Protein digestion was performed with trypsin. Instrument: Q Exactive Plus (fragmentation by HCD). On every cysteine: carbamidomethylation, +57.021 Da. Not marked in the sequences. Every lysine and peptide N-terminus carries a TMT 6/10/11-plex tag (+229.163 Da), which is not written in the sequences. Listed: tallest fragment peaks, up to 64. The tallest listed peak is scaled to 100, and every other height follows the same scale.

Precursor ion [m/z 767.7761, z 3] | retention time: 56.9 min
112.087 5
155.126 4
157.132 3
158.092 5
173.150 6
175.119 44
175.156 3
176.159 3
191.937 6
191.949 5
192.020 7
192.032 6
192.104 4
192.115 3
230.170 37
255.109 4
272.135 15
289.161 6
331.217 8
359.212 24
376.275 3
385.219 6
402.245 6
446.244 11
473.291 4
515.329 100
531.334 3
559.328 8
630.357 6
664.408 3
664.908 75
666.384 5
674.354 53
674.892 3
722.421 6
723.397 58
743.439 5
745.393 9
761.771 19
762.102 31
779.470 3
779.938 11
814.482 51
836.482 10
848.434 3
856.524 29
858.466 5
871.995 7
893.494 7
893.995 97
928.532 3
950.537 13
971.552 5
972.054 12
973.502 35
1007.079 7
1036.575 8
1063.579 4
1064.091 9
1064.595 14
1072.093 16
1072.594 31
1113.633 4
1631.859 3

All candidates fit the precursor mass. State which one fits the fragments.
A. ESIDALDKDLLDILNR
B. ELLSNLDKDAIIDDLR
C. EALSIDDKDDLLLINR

A = ESIDALDKDLLDILNR. Matched fragment ions of the b and y series: 27 for A, 4 for B and 21 for C.

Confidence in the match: 99%
Identified fragments:
- y1+ +R, 175.12
- y2+ +N, 289.16
- y3+ +L, 402.25
- y4+ +I, 515.33
- y5+ +D, 630.36
- y6+ +L, 743.44
- y7+ +L, 856.52
- y8+ +D, 971.55
- y9++ +K, 664.91
- y10++ +D, 722.42
- y12++ +AL, 814.48
- y13++ +D, 872.00
- y14++ +I, 928.53
- y15++ +S, 972.05
- b1+ +E, 359.21
- b2+ +S, 446.24
- b3+ +I, 559.33
- b4+ +D, 674.35
- b5+ +A, 745.39
- b7+ +LD, 973.50
- b9++ +KD, 723.40
- b10++ +L, 779.94
- b11++ +L, 836.48
- b12++ +D, 894.00
- b13++ +I, 950.54
- b14++ +L, 1007.08
- b15++ +N, 1064.09
- y1-NH3+, 158.09
- y2-NH3+, 272.14
- y3-NH3+, 385.22
- a1+, 331.22
- a3+, 531.33
- precursor-H2O+++, 761.77
- precursor-NH3+++, 762.10
- int. DK, 473.29
- imm(R-NH3), 112.09
- intact tag, 230.17
- b15++ iso1, 1064.60